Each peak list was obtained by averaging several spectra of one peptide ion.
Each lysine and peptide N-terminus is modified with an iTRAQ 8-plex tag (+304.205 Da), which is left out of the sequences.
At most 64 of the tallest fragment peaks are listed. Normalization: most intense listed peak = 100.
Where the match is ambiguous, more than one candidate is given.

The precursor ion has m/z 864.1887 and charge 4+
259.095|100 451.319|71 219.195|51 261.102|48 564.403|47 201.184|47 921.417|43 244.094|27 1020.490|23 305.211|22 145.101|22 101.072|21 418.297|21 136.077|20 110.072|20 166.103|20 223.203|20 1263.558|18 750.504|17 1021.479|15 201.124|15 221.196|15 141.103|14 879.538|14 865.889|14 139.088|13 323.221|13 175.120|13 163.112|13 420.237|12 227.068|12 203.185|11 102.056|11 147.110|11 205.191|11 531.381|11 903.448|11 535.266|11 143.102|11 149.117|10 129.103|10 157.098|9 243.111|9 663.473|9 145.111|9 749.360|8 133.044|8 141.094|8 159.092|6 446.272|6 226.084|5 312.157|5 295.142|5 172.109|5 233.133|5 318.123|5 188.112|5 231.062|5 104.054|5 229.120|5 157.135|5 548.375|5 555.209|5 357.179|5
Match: N[+0.9840]DVDDGVQDIQN[+0.9840]DVNQLADSLESVLK
Estimated confidence: low, 45%
Other contenders: N[+0.9840]DVDDGVQDIQNDVN[+0.9840]QLADSLESVLK (low, 45%)
Organism: Escherichia coli
Identified fragments, taking the likeliest candidate: y(1) 451.319, y(2) 564.403, y(3) 663.473, y(4) 750.504, y(5) 879.538, b(1) 420.237, b(2) 535.266, b(4) 749.360, b(6) 921.417, b(7) 1020.490, b(9) 1263.558, QDI internal 357.179, Q immonium 101.072, E immonium 102.056, intact tag 305.211, b(7) 13C 1021.479

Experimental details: This one is from Escherichia coli. Fragmentation was carried out by HCD.